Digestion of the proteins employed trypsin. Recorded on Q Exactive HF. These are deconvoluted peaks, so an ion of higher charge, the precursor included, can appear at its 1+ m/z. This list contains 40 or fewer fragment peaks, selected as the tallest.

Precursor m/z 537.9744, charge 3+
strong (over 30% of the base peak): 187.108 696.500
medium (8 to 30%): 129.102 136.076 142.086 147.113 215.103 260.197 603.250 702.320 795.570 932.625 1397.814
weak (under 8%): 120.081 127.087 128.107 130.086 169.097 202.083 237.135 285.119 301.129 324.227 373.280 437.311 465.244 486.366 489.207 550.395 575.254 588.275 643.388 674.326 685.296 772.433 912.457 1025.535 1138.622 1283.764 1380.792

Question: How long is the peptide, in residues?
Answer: A total of 14 residues.

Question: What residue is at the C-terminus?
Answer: The residue is lysine (K).

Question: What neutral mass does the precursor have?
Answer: 1610.901 Da, the result of (m/z minus 1.00728) times 3.

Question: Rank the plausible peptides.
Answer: DVNSTYHVPLLLLK (prob. 99%)

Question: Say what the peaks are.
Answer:
129.102 y1-H2O
130.086 y1-NH3
136.076 imm(Y)
147.113 y1
187.108 a2
202.083 internal-NS
215.103 b2
237.135 internal-HV
260.197 y2
301.129 internal-YH
324.227 internal-PLL
373.280 y3
437.311 internal-PLLL
486.366 y4
489.207 internal-STYH
550.395 internal-PLLLL
696.500 y6
795.570 y7
932.625 y8
1283.764 y11
1380.792 y12-NH3
1397.814 y12

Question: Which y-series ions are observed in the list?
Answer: y1, y2, y3, y4, y6, y7, y8, y11 and y12.

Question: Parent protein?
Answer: CTP synthase 2 (URA8, P38627, Saccharomyces cerevisiae), residues 244 to 257.

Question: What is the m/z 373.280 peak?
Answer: What appears at m/z 373.280 is y3, namely the last 3 residues (LLK), charge 1+.